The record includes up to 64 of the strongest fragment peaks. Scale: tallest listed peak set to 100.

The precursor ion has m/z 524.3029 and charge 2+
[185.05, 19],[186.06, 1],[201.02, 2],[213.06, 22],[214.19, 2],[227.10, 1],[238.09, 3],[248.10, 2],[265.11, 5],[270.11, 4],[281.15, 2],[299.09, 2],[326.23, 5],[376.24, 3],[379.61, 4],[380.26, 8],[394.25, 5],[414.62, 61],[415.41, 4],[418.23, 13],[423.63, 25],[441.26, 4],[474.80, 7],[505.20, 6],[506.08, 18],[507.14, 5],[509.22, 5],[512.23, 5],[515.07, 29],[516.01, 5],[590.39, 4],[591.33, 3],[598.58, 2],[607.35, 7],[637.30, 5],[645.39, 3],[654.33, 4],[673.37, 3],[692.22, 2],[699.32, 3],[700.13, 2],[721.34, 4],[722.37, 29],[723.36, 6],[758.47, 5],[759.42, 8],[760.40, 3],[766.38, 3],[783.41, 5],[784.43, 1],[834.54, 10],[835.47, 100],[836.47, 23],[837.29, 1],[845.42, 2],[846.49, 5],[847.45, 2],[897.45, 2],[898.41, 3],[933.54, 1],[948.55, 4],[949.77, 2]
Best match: VLLDNVENK[Label:2H(4)] 99%
Elemental formula: C45H74[2H]4N12O16
Monoisotopic mass: 1046.5910 Da
Intensity explained: 57%
Backbone bonds with an ion: 7 of 8
Protein's organism: Homo sapiens
Peak annotations:
[185.05, 19] = a2,[186.06, 1] = ?,[201.02, 2] = ?,[213.06, 22] = b2,[214.19, 2] = ?,[227.10, 1] = ?,[238.09, 3] = ?,[248.10, 2] = ?,[265.11, 5] = y2,[270.11, 4] = ?,[281.15, 2] = ?,[299.09, 2] = ?,[326.23, 5] = b3,[376.24, 3] = y3-H2O,[379.61, 4] = ?,[380.26, 8] = ?,[394.25, 5] = y3,[414.62, 61] = ?,[415.41, 4] = ?,[418.23, 13] = y7++,[423.63, 25] = ?,[441.26, 4] = b4,[474.80, 7] = y8++,[505.20, 6] = ?,[506.08, 18] = ?,[507.14, 5] = ?,[509.22, 5] = ?,[512.23, 5] = ?,[515.07, 29] = parent-H2O++,[516.01, 5] = ?,[590.39, 4] = y5-NH3,[591.33, 3] = ?,[598.58, 2] = ?,[607.35, 7] = y5,[637.30, 5] = b6-NH3,[645.39, 3] = ?,[654.33, 4] = b6,[673.37, 3] = ?,[692.22, 2] = ?,[699.32, 3] = ?,[700.13, 2] = ?,[721.34, 4] = ?,[722.37, 29] = y6,[723.36, 6] = y6 iso1,[758.47, 5] = ?,[759.42, 8] = ?,[760.40, 3] = ?,[766.38, 3] = b7-NH3,[783.41, 5] = b7,[784.43, 1] = b7 iso1,[834.54, 10] = ?,[835.47, 100] = y7,[836.47, 23] = y7 iso1,[837.29, 1] = ?,[845.42, 2] = ?,[846.49, 5] = ?,[847.45, 2] = ?,[897.45, 2] = b8,[898.41, 3] = ?,[933.54, 1] = ?,[948.55, 4] = y8,[949.77, 2] = ?

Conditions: The biological material was derived from Homo sapiens. Experimental condition: strain: Flp-In T-REx 293; material: cells; time: 3 h induction. The peptides come from proteins digested with trypsin. Recorded on LTQ Orbitrap Elite. Low-resolution MS/MS; allow 0.5 m/z on fragment masses.